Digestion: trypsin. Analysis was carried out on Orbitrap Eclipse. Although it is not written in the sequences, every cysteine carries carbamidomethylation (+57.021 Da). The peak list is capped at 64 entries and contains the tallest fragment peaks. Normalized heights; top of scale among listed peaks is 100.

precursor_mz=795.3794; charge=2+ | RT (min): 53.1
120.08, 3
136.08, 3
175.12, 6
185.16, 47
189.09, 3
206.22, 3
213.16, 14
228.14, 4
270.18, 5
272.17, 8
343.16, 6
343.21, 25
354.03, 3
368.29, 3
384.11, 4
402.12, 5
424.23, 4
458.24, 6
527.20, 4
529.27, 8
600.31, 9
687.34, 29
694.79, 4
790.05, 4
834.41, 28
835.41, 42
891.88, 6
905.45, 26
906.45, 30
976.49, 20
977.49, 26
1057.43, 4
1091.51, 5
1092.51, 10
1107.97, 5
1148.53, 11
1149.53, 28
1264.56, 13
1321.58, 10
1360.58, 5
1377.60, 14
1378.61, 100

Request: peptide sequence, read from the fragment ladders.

The precursor sits at m/z 795.3794 with charge 2+, so the neutral mass is 1588.744 Da.

y series, reading in from the C-terminus, initial value water plus a proton (19.018):
y1 175.12: +156.10 = R
y2 272.17: +97.05 = P
y3 343.21: +71.04 = A
y4 458.24: +115.03 = D
y5 529.27: +71.03 = A
y6 600.31: +71.04 = A
y7 687.34: +87.03 = S
y8 834.41: +147.07 = F
y9 905.45: +71.04 = A
y10 976.49: +71.04 = A
y11 1091.51: +115.02 = D
y12 1148.53: +57.02 = G
y 1377.60: +229.07 = a gap that fits D + N (order open)
Gap from the last y ion to MH+: 212.15 = a gap that fits L/I + V (order open)

b ions read from the N-terminal end; the starting point is a proton (1.007):
b2 213.16: +212.15 = a gap that fits L/I + V (order open)
b3 270.18: +57.02 = G

The complement of y 1148.53 lies 172.05 from b 270.18: a gap that fits D + G (order open)

Reading, N- to C-terminus: {212.15}G{172.05}GDAAFSAADAPR (unresolved stretches are given as masses).

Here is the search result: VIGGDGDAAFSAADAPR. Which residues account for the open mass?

- VI: calculated 212.152, observed 212.15
- GD: calculated 172.048, observed 172.05
The peptide's calculated mass is 1588.748 Da.

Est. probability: 0.99
Marked peaks: y1 (175.12), y2 (272.17), y3 (343.21), y4 (458.24), y5 (529.27), y6 (600.31), y7 (687.34), y8 (834.41), y9 (905.45), y10 (976.49), y11 (1091.51), y12 (1148.53), y15 (1377.60), b2 (213.16), b3 (270.18), y15-NH3 (1360.58), a2 (185.16), int. IGG (228.14), imm F (120.08), y9 M+1 (906.45)